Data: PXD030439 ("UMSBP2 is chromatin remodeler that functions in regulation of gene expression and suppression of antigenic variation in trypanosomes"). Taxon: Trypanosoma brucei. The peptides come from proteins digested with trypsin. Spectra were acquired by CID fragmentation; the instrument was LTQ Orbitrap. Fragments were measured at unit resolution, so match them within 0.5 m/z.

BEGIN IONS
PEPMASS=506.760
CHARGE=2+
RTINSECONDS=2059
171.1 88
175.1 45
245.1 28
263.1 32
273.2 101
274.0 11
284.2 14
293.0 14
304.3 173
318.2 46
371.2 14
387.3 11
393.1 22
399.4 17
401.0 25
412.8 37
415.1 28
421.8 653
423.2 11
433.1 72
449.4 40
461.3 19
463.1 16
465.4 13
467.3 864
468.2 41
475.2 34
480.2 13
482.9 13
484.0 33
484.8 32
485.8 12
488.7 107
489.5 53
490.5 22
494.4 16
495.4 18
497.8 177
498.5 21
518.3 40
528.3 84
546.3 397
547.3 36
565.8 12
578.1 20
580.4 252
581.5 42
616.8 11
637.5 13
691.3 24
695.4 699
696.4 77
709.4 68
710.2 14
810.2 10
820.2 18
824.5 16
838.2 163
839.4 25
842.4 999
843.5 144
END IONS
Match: GLFDIYER, very strong
Calculated mass: 1011.5025 Da | Matched intensity: 82% | Cleavages seen: 6 of 7 | Organism: Trypanosoma brucei
Fragment assignments: [(175.1, "y(1)"), (304.3, "y(2)"), (467.3, "y(3)"), (580.4, "y(4)"), (695.4, "y(5)"), (842.4, "y(6)"), (421.8, "y(6)^2"), (171.1, "b(2)"), (318.2, "b(3)"), (433.1, "b(4)"), (546.3, "b(5)"), (709.4, "b(6)"), (415.1, "b(4)-H2O"), (528.3, "b(5)-H2O"), (691.3, "b(6)-H2O"), (518.3, "a(5)"), (497.8, "p-H2O^2"), (468.2, "y(3) 13C"), (547.3, "b(5) 13C"), (581.5, "y(4) 13C"), (696.4, "y(5) 13C"), (843.5, "y(6) 13C")]